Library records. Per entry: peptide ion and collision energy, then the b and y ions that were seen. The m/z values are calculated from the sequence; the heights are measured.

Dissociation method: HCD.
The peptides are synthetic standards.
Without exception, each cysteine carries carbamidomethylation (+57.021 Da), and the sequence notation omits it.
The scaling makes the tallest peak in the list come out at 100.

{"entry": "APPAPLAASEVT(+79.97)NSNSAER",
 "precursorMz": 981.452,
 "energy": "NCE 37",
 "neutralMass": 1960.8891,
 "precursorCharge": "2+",
 "Mz": [169.097, 175.119, 266.150, 337.187, 547.324, 576.274, 618.361, 663.306, 777.349, 1625.717],
 "rel": [59, 20, 100, 29, 14, 7, 14, 11, 31, 11],
 "ion": ["b2", "y1", "b3", "b4", "b6", "y5", "b7", "y6", "y7", "y15"]}

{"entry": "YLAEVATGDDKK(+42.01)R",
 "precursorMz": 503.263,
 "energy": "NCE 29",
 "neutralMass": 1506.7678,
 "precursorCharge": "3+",
 "Mz": [175.119, 277.155, 294.677, 345.224, 348.192, 380.701, 431.225, 466.743, 473.319, 516.278, 580.799, 588.346, 616.318, 672.859, 703.373, 760.395, 861.442, 932.480, 1031.548],
 "rel": [2, 17, 2, 2, 2, 2, 11, 21, 4, 25, 17, 4, 100, 18, 3, 16, 20, 19, 5],
 "ion": ["y1", "b2", "y4++", "y2", "b3", "y6++", "y7++", "y8++", "y3", "y9++", "y10++", "y4", "y11++", "y12++", "y5", "y6", "y7", "y8", "y9"]}

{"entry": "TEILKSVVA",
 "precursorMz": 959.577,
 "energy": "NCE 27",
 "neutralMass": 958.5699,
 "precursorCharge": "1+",
 "Mz": [231.098, 344.182, 457.266, 503.319, 585.361, 616.403, 672.393, 771.461, 870.529],
 "rel": [26, 89, 55, 37, 25, 20, 66, 74, 100],
 "ion": ["b2", "b3", "b4", "y5", "b5", "y6", "b6", "b7", "b8"]}

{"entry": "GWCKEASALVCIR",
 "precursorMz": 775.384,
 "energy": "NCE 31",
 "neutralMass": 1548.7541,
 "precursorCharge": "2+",
 "Mz": [175.119, 244.108, 288.203, 404.139, 448.234, 532.234, 547.302, 573.819, 653.834, 660.386, 661.276, 731.423, 732.313, 746.874, 818.455, 889.492, 1003.467, 1018.535, 1102.535, 1146.630, 1306.661, 1375.650],
 "rel": [20, 27, 4, 31, 17, 4, 16, 20, 58, 18, 24, 26, 11, 6, 53, 85, 6, 100, 5, 44, 16, 2],
 "ion": ["y1", "b2", "y2", "b3", "y3", "b4", "y4", "y10++", "y11++", "y5", "b5", "y6", "b6", "y12++", "y7", "y8", "b9", "y9", "b10", "y10", "y11", "b12"]}

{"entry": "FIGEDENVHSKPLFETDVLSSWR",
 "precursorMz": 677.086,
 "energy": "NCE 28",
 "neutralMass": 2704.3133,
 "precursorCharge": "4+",
 "Mz": [175.119, 261.160, 361.198, 448.230, 535.262, 648.346, 653.643, 677.325, 715.364, 725.372, 747.415, 753.706, 789.420, 796.720, 815.728, 832.936, 853.422, 862.442, 901.465, 950.999, 963.489, 979.960, 1008.021, 1029.494, 1092.532, 1130.056, 1239.600, 1449.737],
 "rel": [3, 20, 3, 6, 30, 30, 3, 10, 3, 6, 11, 4, 3, 3, 100, 4, 11, 11, 10, 1, 10, 3, 1, 1, 7, 1, 4, 1],
 "ion": ["y1", "b2", "y2", "y3", "y4", "y5", "b17+++", "b12++", "y18+++", "y12++", "y6", "y19+++", "y13++", "y20+++", "y21+++", "y14++", "y22+++", "y7", "y15++", "y16++", "y8", "b17++", "y17++", "b18++", "y9", "y19++", "y10", "y12"]}

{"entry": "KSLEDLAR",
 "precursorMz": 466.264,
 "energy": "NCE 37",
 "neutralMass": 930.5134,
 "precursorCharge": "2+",
 "Mz": [175.119, 216.134, 246.156, 359.240, 458.261, 474.267, 573.288, 603.310, 716.394, 803.426],
 "rel": [39, 4, 6, 52, 2, 26, 2, 27, 42, 100],
 "ion": ["y1", "b2", "y2", "y3", "b4", "y4", "b5", "y5", "y6", "y7"]}

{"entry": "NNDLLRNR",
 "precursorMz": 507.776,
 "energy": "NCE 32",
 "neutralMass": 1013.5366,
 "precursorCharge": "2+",
 "Mz": [175.119, 229.093, 279.677, 289.162, 336.219, 344.120, 393.733, 445.263, 450.754, 457.204, 558.347, 570.288, 671.431, 726.389, 786.458, 840.432],
 "rel": [24, 12, 3, 13, 100, 18, 9, 2, 11, 5, 4, 2, 3, 7, 3, 13],
 "ion": ["y1", "b2", "y4++", "y2", "y5++", "b3", "y6++", "y3", "y7++", "b4", "y4", "b5", "y5", "b6", "y6", "b7"]}

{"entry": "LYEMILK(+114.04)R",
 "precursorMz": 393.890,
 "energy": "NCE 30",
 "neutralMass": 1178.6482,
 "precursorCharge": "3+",
 "Mz": [175.119, 265.674, 277.155, 322.216, 406.197, 417.257, 530.341, 537.238, 643.425, 774.465, 903.508],
 "rel": [36, 3, 34, 4, 45, 60, 100, 8, 59, 52, 16],
 "ion": ["y1", "y3++", "b2", "y4++", "b3", "y2", "y3", "b4", "y4", "y5", "y6"]}